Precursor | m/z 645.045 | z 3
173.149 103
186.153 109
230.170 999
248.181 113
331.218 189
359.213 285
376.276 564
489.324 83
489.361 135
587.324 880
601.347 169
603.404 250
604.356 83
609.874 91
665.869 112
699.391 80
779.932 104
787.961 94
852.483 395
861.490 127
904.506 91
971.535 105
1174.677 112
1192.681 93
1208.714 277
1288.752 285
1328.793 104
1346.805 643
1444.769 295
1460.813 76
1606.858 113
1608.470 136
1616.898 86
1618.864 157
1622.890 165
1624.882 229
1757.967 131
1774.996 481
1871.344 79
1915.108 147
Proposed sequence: [TMT6plex]-ELDQK[TMT6plex]EENIK[TMT6plex] [0.99]
Theoretical neutral mass: 1932.1136 Da; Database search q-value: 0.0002; From protein: Dystonin (DST, A0A8C0N4J9); Position in protein: 938-947; Protein's organism: Canis lupus; Precursor neutral mass: 1932.113 Da; Residues the ladder does not order: L2-D3
Fragment matches: 376.276 -> y1 +K[TMT6plex]; 489.361 -> y2 +I; 603.404 -> y3 +N; 861.490 -> y5 +EE; 609.874 -> y6(2+) +K[TMT6plex]; 1346.805 -> y7 +Q; 787.961 -> y9(2+) +LD; 359.213 -> b1 +[TMT6plex]-E; 587.324 -> b3 +LD; 601.347 -> b6(2+) +QK[TMT6plex]E; 665.869 -> b7(2+) +E; 1444.769 -> b8 +N; 1328.793 -> y7-H2O; 331.218 -> a1; 230.170 -> whole tag

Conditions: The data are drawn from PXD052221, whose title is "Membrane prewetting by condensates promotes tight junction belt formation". Sample: Canis lupus familiaris. Experimental condition: strain: MDCK-II. The proteins had been digested by trypsin. For these measurements the instrument was Orbitrap Fusion Lumos.